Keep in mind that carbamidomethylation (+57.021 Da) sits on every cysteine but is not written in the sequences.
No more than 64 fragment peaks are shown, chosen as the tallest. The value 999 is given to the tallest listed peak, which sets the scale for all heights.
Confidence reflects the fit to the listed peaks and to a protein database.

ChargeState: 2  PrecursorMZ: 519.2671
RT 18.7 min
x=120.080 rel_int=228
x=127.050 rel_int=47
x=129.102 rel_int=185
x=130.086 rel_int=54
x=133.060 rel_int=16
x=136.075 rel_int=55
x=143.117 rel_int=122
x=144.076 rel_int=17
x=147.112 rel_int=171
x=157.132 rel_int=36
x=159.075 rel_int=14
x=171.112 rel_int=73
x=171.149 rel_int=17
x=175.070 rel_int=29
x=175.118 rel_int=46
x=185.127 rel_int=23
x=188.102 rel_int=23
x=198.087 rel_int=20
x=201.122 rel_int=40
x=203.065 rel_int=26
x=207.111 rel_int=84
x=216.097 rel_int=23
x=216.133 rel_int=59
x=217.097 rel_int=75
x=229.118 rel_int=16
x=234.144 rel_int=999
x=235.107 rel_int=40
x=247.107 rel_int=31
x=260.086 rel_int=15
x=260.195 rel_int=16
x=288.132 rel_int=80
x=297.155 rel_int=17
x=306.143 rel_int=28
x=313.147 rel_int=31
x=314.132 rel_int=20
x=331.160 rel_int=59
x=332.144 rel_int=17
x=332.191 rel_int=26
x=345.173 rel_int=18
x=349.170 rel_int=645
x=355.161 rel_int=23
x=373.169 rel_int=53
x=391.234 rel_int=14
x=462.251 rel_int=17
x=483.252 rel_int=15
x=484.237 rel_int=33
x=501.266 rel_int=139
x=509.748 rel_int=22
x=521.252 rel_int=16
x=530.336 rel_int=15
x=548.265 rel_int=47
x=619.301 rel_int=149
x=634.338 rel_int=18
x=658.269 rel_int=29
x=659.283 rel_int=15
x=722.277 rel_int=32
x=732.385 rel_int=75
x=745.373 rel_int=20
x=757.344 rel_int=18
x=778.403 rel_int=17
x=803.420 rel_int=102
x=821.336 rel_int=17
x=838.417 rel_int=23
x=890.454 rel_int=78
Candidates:
#1 FSAIASEGQK	confident, 99%
Modified residues: none | Error: +0.7 ppm | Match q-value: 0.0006 | Taxon: Caenorhabditis elegans | Precursor neutral mass: 1036.520 Da | Stretches of unproven order: S6-E7, G8-Q9
Interpreted peaks:
120.080,immonium F
129.102,y1-H2O
130.086,y1-NH3
147.112,y1
207.111,a2
217.097,b2-H2O
235.107,b2
288.132,b3-H2O
306.143,b3
332.191,y3
548.265,y5
619.301,y6
732.385,y7
803.420,y8
890.454,y9

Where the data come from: Taxon: Caenorhabditis elegans. Sample conditions: material: embryos; treatment: heat stress (26 °C); extract: GFP-Trap immunoprecipitation. Peptides were generated by digestion with trypsin. The spectra come from Orbitrap Exploris 480, and fragmentation was by HCD.